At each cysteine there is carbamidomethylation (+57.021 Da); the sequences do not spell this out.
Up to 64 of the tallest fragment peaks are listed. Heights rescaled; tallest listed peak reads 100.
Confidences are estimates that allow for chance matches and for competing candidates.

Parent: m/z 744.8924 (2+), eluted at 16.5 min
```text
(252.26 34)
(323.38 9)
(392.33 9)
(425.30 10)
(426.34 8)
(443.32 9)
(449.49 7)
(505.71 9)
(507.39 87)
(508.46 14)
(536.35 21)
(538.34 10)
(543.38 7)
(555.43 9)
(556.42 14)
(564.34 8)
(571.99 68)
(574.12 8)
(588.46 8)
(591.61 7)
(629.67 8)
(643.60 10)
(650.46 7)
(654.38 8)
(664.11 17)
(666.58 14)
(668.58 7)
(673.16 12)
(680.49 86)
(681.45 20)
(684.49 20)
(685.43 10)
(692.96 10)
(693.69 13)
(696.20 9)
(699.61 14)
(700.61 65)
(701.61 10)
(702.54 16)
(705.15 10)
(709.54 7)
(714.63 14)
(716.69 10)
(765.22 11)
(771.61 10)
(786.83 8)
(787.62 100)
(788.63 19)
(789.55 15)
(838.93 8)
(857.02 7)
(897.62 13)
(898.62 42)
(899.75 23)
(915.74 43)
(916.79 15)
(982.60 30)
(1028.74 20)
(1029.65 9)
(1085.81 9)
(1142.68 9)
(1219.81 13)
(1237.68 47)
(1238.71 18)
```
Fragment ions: 252.26 (y2 +PK[Label:13C(6)15N(2)]); 323.38 (y3 +A); 507.39 (y5 +PS); 643.60 (y6 +K[Label:13C(6)15N(2)]); 700.61 (y7 +G); 787.62 (y8 +S); 915.74 (y9 +Q); 1028.74 (y10 +L); 1085.81 (y11 +G); 543.38 (y11++); 1142.68 (y12 +G); 571.99 (y12++); 629.67 (y13++ +D); 673.16 (y14++ +S); 716.69 (y15++ +S); 702.54 (b8); 982.60 (b11 +SGK[Label:13C(6)15N(2)]); 1237.68 (b14 +PSA); 392.33 (y4-H2O); 897.62 (y9-H2O); 898.62 (y9-NH3); 449.49 (y9-H2O++); 443.32 (b6-H2O); 556.42 (b7-H2O); 684.49 (b8-H2O); 1219.81 (b14-H2O); 508.46 (y5 isotope); 701.61 (y7 isotope); 788.63 (y8 isotope); 899.75 (y9-NH3 isotope); 916.79 (y9 isotope); 1029.65 (y10 isotope); 1238.71 (b14 isotope)
Ranking:
#1 GSSDGGLQSGK[Label:13C(6)15N(2)]PSAPK[Label:13C(6)15N(2)] (confidence 0.99)
Chemical formula: C48[13C]12H101N15[15N]4O24; Calculated mass: 1487.7551 Da; Cleavages seen: 13 of 15; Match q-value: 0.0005; Protein: Proline-, glutamic acid- and leucine-rich protein 1 (Pelp1, Q9DBD5); Neutral mass: 1487.770 Da

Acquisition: The sample analysed here came from Mus musculus. Sample conditions: material: embryonic stem cells; silac mix: empty vector IP (light) vs Tet1 FLAG IP (heavy). The enzyme used for digestion was trypsin. Recorded with CID fragmentation (instrument: LTQ Orbitrap Velos). Fragments were measured at unit resolution, so match them within 0.5 m/z.